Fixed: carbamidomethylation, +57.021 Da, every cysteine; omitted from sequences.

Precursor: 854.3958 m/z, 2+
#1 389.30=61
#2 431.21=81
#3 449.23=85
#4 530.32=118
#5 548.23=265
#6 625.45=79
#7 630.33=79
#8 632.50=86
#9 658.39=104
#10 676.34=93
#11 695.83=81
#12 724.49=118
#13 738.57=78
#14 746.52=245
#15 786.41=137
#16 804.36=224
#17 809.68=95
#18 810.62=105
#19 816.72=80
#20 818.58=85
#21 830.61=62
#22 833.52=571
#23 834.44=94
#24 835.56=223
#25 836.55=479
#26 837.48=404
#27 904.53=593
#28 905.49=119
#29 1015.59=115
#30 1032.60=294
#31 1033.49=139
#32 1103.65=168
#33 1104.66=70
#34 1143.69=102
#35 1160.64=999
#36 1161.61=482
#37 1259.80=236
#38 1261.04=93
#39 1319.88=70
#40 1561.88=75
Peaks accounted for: 389.30 y3; 431.21 b4-H2O; 449.23 b4; 530.32 b5-H2O; 548.23 b5; 630.33 y12^2; 632.50 y5; 658.39 b7-H2O; 676.34 b7; 695.83 y13^2; 746.52 y6; 786.41 b8-H2O; 804.36 b8; 833.52 y7; 834.44 y7 iso1; 904.53 y8; 905.49 y8 iso1; 1015.59 y9-NH3; 1032.60 y9; 1033.49 y9 iso1; 1103.65 y10; 1104.66 y10 iso1; 1143.69 y11-NH3; 1160.64 y11; 1161.61 y11 iso1; 1259.80 y12; 1561.88 b15
Best hit: TDTMVGAQASNDQLEK [secure, 99%]
Formula: C68H114N20O29S
Calculated mass: 1706.7781 Da
Precursor error: -0.6 ppm
Intensity explained: 74%
Bonds covered: 11 of 15
From protein: Aldehyde dehydrogenase family protein (MXAN_5040, Q1D2C8)
Protein positions: 336-351
Specificity: one end was not made by the enzyme
Residues the ladder does not order: T1-T3, D12-Q13, L14-E15

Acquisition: Source organism: Myxococcus xanthus DK 1622. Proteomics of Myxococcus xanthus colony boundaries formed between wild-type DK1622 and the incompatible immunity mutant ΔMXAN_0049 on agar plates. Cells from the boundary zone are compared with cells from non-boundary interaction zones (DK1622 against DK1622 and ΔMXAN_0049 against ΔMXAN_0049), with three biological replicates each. Sample details: strain: DK1622; material: colony cells from interaction zone; medium: CTT agar (1.5%); pairing: wild type with wild type (non-boundary); genotype: wild type. Proteins were subjected to digestion with trypsin. Instrument = LTQ Orbitrap Velos; fragmentation = CID. Fragment masses are of low resolution, good to about 0.5 m/z.